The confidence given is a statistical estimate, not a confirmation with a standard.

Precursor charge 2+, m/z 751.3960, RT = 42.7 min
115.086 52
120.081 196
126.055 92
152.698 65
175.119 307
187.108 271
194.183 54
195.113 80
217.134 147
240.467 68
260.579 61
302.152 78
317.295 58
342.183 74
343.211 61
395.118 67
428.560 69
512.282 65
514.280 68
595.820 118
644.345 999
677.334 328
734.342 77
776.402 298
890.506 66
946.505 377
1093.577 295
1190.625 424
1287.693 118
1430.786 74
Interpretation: DVPPFGLVYGNPAR
Chance of being right: 0.99
Elemental formula: C70H104N18O19
Calculated monoisotopic mass: 1500.7725 Da
Intensity explained: 81%
Backbone bonds with an ion: 9 of 13
Protein's organism: Pyrococcus furiosus
Order taken from the database: D1-V2, G6-L7, G10-N11, P12-A13
Matched peaks:
115.086 52 ?
120.081 196 immonium F
126.055 92 ?
152.698 65 ?
175.119 307 y1
187.108 271 a2
194.183 54 ?
195.113 80 int. PP
217.134 147 ?
240.467 68 ?
260.579 61 ?
302.152 78 int. PFG
317.295 58 ?
342.183 74 int. PPF
343.211 61 y3
395.118 67 ?
428.560 69 ?
512.282 65 int. PPFGL
514.280 68 y5
595.820 118 y11^2
644.345 999 y12^2
677.334 328 y6
734.342 77 ?
776.402 298 y7
890.506 66 ?
946.505 377 y9
1093.577 295 y10
1190.625 424 y11
1287.693 118 y12
1430.786 74 ?

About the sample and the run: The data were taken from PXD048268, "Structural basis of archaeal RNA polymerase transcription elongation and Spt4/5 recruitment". Taxon: Pyrococcus furiosus. Structure-function study of archaeal RNA polymerase and Spt4/5 in Pyrococcus furiosus. Affinity purification-mass spectrometry compared His-tagged RNA polymerase (rpoD-tagged strain) pulldowns with a His-tag-only control strain to identify interacting proteins, four replicates each. Conditions of this sample: material: His-tag affinity eluate from cell lysate; genotype: His-tagged rpoD (RNA polymerase subunit D); treatment: pulldown bait: His-tagged RNA polymerase; time: 12 hours growth; medium: half-strength SME with yeast extract, peptone, pyruvate; setting: 95 °C, anaerobic. Proteolysis was carried out with trypsin. For these measurements the instrument was Q Exactive HF.